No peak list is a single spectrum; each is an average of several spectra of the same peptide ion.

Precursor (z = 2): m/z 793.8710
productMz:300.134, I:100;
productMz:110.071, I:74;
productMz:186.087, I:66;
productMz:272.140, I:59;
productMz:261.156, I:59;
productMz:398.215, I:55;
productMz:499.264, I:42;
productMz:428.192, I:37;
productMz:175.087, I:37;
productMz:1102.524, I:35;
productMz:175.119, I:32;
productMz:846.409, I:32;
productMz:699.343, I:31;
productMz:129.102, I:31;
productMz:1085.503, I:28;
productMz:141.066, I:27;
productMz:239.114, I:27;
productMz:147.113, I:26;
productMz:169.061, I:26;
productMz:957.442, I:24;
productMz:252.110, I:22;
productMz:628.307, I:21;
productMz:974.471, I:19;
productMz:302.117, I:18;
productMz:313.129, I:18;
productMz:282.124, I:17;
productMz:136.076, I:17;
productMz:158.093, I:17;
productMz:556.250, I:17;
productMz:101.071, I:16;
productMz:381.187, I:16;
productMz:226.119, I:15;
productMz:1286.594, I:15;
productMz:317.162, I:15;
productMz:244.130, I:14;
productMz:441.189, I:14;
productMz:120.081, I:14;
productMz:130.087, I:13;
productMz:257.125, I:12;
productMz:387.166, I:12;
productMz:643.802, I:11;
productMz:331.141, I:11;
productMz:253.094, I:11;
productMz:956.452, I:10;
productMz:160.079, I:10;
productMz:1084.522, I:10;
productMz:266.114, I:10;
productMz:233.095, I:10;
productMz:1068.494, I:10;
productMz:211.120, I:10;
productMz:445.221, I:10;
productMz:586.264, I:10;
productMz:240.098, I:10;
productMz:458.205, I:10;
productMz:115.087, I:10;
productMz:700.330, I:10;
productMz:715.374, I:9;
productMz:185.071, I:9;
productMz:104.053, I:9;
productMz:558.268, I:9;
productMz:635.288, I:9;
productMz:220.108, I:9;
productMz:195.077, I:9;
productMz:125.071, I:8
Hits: {"ANPW(+15.99)QQFAETHNK": "98%"}
Mods: oxidation on W4
Calculated mass: 1585.7274 Da
Explained intensity: 72%
Source protein: Small ribosomal subunit protein bS1 (rpsA, P0AG67)
Residues: 351-363
Protein's organism: Escherichia coli
Residues whose order the peaks leave open: A1-N2, P3-W4
Identified fragments: imm. Q = 101.071, imm. H = 110.071, imm. F = 120.081, y1-18 = 129.102, y1-17 = 130.087, y1 = 147.113, a2 = 158.093, b2-17 = 169.061, b2 = 186.087, internal TH-28 = 211.120, internal TH = 239.114, y2-17 = 244.130, internal HN = 252.110, internal QQ = 257.125, y2 = 261.156, b3-17 = 266.114, internal PW(+15.99)-28 = 272.140, internal PW(+15.99) = 300.134, internal W(+15.99)Q = 331.141, y3-17 = 381.187, y3 = 398.215, internal PW(+15.99)Q = 428.192, y4 = 499.264, internal PW(+15.99)QQ = 556.250, y5 = 628.307, y10-18^2+ = 643.802, y6 = 699.343, y7 = 846.409, y8-18 = 956.452, y8-17 = 957.442, y8 = 974.471, y9-18 = 1084.522, y9-17 = 1085.503, y9 = 1102.524, y10-18 = 1286.594

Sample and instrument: Species sampled: Escherichia coli. Precursors were fragmented using HCD.